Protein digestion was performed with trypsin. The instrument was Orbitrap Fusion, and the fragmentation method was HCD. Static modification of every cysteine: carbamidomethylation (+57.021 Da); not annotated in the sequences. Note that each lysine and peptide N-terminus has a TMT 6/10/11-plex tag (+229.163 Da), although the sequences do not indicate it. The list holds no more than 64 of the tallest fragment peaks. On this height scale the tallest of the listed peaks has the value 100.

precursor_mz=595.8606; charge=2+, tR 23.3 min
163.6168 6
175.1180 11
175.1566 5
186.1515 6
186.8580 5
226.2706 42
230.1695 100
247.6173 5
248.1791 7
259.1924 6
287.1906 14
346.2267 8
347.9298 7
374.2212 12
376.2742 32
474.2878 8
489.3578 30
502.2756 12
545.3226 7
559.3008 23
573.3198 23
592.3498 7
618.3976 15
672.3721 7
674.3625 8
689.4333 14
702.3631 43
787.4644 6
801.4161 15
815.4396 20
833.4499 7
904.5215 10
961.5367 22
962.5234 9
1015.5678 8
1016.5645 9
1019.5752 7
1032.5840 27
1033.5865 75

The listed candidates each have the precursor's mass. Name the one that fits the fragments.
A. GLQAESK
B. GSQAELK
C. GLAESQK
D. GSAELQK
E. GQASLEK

Answer: B
Matched b and y ions per candidate: 5 for A, 11 for B, 4 for C, 5 for D and 6 for E.

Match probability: 99%
Peak annotations:
tag ion: 230.1695
b5: 702.3631
y1: 376.2742
y2: 489.3578
b4: 573.3198
b6: 815.4396
y3: 618.3976
b1: 287.1906
y4: 689.4333
b2: 374.2212
b3: 502.2756
y6: 904.5215
a5: 674.3625
a3: 474.2878
a2: 346.2267
a4: 545.3226
a1: 259.1924